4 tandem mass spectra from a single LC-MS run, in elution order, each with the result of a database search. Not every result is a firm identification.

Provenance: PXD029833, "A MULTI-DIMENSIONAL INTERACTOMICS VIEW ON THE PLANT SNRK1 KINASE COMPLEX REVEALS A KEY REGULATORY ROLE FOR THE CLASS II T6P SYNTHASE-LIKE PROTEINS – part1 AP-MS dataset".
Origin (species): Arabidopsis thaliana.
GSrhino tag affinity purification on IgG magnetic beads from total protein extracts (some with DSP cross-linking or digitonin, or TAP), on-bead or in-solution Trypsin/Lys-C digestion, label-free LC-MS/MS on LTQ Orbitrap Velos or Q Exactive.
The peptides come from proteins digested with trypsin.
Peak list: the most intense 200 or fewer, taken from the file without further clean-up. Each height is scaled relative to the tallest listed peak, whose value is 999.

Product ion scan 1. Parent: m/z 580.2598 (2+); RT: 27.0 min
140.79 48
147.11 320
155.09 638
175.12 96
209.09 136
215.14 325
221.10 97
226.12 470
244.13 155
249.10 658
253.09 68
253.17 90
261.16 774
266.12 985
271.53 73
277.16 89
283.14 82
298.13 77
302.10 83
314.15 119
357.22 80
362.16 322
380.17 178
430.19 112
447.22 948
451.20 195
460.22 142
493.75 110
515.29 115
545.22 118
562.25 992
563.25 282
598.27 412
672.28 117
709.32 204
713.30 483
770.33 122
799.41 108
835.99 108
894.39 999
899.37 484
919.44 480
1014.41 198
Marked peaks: 147.11 y(1) +K, 261.16 y(2) +N, 447.22 y(4) +GE, 562.25 y(5) +N[Deamidated], 709.32 y(6) +F, 894.39 y(8) +NA, 266.12 b(2) +HQ, 380.17 b(3) +N, 451.20 b(4) +A, 598.27 b(5) +F, 713.30 b(6) +N[Deamidated], 770.33 b(7) +G, 244.13 y(2)-NH3, 430.19 y(4)-NH3, 545.22 y(5)-NH3, 249.10 b(2)-NH3, 362.16 b(3)-H2O, 302.10 internal N[Deamidated]GE, 314.15 internal QNA, 563.25 y(5) isotope
Likeliest peptide: HQNAFN[Deamidated]GENK
Estimated confidence: very high
Mods: deamidation on N6; Monoisotopic mass: 1158.5054 Da; Neutral mass: 1158.505 Da; Stretches of unproven order: H1-Q2

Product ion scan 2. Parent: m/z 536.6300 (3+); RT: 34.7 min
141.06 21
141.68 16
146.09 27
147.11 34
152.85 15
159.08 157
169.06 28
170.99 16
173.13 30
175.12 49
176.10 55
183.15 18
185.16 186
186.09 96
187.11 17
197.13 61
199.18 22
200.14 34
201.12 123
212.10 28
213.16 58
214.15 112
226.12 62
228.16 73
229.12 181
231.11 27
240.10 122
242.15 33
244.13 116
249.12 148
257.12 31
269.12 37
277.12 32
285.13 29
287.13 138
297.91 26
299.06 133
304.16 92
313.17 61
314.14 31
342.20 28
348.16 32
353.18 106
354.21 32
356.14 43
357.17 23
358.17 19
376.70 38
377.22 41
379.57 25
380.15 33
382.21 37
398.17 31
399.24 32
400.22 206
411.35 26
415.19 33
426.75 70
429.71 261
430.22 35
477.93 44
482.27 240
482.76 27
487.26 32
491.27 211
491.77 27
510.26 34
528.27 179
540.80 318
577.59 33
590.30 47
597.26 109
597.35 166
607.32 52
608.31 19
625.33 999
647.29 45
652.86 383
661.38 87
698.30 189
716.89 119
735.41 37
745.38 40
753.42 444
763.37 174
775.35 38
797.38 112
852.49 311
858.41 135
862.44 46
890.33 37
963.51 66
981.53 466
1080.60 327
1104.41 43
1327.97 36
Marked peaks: 147.11 y(1) +K, 244.13 y(2) +N[Ammonia-loss], 400.22 y(4) +GV, 625.33 y(6) +PQ, 313.17 y(6) 2+, 753.42 y(7) +K, 377.22 y(7) 2+, 852.49 y(8) +V, 426.75 y(8) 2+, 981.53 y(9) +E, 491.27 y(9) 2+, 597.35 y(11) 2+ +LV, 661.38 y(12) 2+ +Q, 159.08 b(2) +TG, 287.13 b(3) +Q, 415.19 b(4) +Q, 528.27 b(5) +L, 1080.60 b(10), 540.80 b(10) 2+, 226.12 y(2)-H2O, 382.21 y(4)-H2O, 963.51 y(9)-H2O, 482.27 y(9)-H2O 2+, 652.86 y(12)-NH3 2+, 716.89 y(13)-NH3 2+, 141.06 b(2)-H2O, 269.12 b(3)-H2O, 398.17 b(4)-NH3, 510.26 b(5)-H2O, 185.16 internal LV-CO, 186.09 internal GQ, 201.12 internal VE-CO, 213.16 internal LV, 214.15 internal QL-CO, 229.12 internal VE, 242.15 internal QL, 257.12 internal QQ, 314.14 internal GQQ, 342.20 internal LVE, 354.21 internal KPQ, 491.77 y(9) 2+ isotope
Likeliest peptide: TGQQLVEVKPQGVN[Ammonia-loss]K
Estimated confidence: moderate
Neutral mass: 1606.868 Da

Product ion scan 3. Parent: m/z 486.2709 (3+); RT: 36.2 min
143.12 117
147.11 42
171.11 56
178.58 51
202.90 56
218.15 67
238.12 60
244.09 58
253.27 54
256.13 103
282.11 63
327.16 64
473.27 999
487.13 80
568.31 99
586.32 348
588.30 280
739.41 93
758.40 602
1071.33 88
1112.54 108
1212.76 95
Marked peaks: 147.11 y(1) +K, 218.15 y(2) +A, 473.27 y(5) +PSA, 588.30 y(6) +D, 758.40 y(8) +GL, 586.32 b(5), 568.31 b(5)-H2O, 143.12 internal IG-CO, 171.11 internal IG, 238.12 internal PSA-H2O, 244.09 internal NE, 256.13 internal PSA, 327.16 internal PSAA
Likeliest peptide: KLNETIGLDPSAAK
Estimated confidence: high
Mods: none; Monoisotopic mass: 1455.7933 Da; Protein: Alpha,alpha-trehalose-phosphate synthase [UDP-forming] 5 (TPS5, O23617); Protein positions: 459-472; Species: Arabidopsis thaliana; Neutral mass: 1455.791 Da; Termini: one end was not made by the enzyme; Stretches of unproven order: K1-T5, G7-L8, P10-A12

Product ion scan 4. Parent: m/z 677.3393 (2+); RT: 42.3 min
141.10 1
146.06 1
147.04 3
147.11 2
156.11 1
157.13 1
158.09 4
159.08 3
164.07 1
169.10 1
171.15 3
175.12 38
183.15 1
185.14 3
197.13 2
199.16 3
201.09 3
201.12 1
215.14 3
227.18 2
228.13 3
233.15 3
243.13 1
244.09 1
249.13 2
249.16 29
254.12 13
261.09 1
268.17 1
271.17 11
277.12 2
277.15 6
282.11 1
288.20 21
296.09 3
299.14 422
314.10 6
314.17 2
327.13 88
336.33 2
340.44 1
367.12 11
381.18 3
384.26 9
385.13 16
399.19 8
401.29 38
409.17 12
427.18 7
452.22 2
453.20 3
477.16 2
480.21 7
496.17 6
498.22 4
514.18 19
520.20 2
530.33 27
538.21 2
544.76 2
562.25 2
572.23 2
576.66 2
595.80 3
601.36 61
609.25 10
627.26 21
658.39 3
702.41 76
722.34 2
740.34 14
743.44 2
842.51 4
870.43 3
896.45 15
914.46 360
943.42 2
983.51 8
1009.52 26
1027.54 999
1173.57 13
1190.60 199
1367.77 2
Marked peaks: 175.12 y(1) +R, 288.20 y(2) +I, 401.29 y(3) +I, 530.33 y(4) +E, 601.36 y(5) +A, 702.41 y(6) +T, 914.46 y(8) +D[Dehydrated]D, 1027.54 y(9) +L, 1190.60 y(10) +Y, 595.80 y(10) 2+, 327.13 b(2) +YY, 158.09 y(1)-NH3, 271.17 y(2)-NH3, 384.26 y(3)-NH3, 896.45 y(8)-H2O, 1009.52 y(9)-H2O, 1173.57 y(10)-NH3, 299.14 a(2), 201.09 internal AE, 215.14 internal EI-CO, 227.18 internal II, 243.13 internal EI, 249.16 internal YL-CO, 277.15 internal YL, 296.09 internal D[Dehydrated]DT-H2O, 314.10 internal D[Dehydrated]DT, 314.17 internal AEI, 385.13 internal D[Dehydrated]DTA, 427.18 internal LD[Dehydrated]DT
Likeliest peptide: YYLD[Dehydrated]DTAEIIR
Estimated confidence: low
Lower-ranked matches: YYLDD[Dehydrated]TAEIIR - low
The doubt is over which residue is modified.
Neutral mass: 1352.664 Da